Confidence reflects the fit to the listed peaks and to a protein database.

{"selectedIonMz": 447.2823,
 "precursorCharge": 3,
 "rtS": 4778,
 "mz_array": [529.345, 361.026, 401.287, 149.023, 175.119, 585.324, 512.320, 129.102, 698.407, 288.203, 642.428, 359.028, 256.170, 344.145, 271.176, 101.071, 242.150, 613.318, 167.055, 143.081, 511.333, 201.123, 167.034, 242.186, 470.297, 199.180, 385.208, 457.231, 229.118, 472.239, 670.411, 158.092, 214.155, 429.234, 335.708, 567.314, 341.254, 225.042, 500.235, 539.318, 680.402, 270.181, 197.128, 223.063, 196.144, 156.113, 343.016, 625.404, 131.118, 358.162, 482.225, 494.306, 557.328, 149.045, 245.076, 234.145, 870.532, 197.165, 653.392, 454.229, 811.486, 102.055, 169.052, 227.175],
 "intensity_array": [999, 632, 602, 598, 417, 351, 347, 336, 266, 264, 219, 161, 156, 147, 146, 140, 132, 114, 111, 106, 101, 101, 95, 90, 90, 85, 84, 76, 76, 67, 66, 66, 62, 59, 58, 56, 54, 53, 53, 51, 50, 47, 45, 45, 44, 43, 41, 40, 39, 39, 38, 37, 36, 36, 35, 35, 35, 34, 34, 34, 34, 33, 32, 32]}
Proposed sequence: IKVEDILQIIR
Confidence in the match: 0.99
Mods: none
Chemical formula: C61H110N16O17
Calculated mass: 1338.8235 Da
Precursor mass error: +1.2 ppm
Intensity explained: 62%
Bond coverage: 9 of 10
Protein match: RNA helicase (mahe, Q9W3M7)
Protein positions: 502-512
Taxon: Drosophila melanogaster
Fragment annotation:
101.071: imm Q
102.055: imm E
158.092: y1-NH3
175.119: y1
199.180: internal-IL-CO
201.123: internal-VE-CO
214.155: internal-LQ-CO
227.175: internal-IL
229.118: internal-VE
242.150: internal-LQ
242.186: b2
245.076: internal-ED
271.176: y2-NH3
288.203: y2
341.254: b3
344.145: internal-VED
358.162: internal-EDI
401.287: y3
457.231: internal-VEDI
470.297: b4
472.239: internal-KVED
511.333: y4-H2O
512.320: y4-NH3
529.345: y4
557.328: a5
567.314: b5-H2O
585.324: b5
625.404: y5-NH3
642.428: y5
670.411: a6
680.402: b6-H2O
698.407: b6
811.486: b7
870.532: y7

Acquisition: In terms of species, the sample is from Drosophila melanogaster. The proteins were cleaved with trypsin. Instrument: Q Exactive; fragmentation: HCD.